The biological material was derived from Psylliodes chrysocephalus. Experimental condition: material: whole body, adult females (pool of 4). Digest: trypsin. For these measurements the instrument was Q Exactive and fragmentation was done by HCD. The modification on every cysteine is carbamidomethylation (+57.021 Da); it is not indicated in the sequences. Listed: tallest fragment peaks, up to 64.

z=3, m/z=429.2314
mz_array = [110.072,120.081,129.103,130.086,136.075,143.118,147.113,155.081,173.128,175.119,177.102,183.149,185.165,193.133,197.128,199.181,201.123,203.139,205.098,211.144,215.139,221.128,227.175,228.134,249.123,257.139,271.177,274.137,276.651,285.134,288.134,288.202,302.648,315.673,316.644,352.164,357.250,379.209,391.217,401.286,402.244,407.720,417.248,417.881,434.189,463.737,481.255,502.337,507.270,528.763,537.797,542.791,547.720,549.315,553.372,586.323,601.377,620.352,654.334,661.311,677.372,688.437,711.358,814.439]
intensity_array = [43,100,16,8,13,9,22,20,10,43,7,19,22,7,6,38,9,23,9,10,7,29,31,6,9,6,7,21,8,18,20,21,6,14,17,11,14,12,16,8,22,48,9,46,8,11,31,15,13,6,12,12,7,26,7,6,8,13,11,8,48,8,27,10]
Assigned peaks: 175.119 = y1+, 288.202 = y2+, 402.244 = y3+, 549.315 = y4+, 620.352 = y5+, 677.372 = y6+, 814.439 = y7+, 407.720 = y7++, 481.255 = y8++, 537.797 = y9++, 586.323 = y10++, 391.217 = y10+++, 271.177 = y2-NH3+, 110.072 = imm. H, 120.081 = imm. F
Ranking:
  NPLFHGAFNLR (very strong)
Modified residues: none
Precursor mass error: -0.3 ppm
Matched intensity: 40%
Neutral mass: 1284.672 Da
Residues the ladder does not order: none